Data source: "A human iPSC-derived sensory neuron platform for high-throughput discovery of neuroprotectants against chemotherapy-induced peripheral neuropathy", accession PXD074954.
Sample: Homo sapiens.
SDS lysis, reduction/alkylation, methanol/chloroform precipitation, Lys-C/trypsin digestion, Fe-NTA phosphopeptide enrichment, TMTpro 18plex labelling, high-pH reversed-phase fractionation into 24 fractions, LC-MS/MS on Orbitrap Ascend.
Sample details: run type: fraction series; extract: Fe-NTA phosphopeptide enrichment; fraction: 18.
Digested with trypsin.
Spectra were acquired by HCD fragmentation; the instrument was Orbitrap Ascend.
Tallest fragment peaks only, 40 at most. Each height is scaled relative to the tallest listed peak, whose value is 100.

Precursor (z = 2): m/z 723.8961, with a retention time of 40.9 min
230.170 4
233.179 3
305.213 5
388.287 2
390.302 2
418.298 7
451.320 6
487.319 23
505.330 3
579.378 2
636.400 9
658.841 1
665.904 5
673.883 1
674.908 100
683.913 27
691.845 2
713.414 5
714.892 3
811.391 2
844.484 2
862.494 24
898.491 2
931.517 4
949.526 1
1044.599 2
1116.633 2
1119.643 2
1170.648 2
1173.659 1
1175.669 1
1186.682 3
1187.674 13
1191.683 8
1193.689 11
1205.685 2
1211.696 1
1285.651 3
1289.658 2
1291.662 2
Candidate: [TMTpro]-LS[Phospho]PEGQK[TMTpro] (99%)
Molecular formula: C48[13C]14H106N11[15N]4O21P
Precursor error: +0.0 ppm
Cleavages seen: 5 of 6
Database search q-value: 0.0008
Protein match: Tripartite motif-containing protein 5 (TRIM5, Q9C035)
Residues: 85-91
Measured neutral mass: 1445.778 Da
Order taken from the database: P3-E4
Peak assignments: 305.213 [tag ion], 390.302 [a1], 418.298 [b1], 451.320 [y1], 487.319 [b2-H3PO4], 579.378 [y2], 636.400 [y3], 674.908 [precursor-H3PO4++], 713.414 [b4-H3PO4], 714.892 [precursor-H2O++], 811.391 [b4], 844.484 [y5-H2O], 862.494 [y5], 898.491 [b6-H3PO4], 931.517 [y6-H3PO4]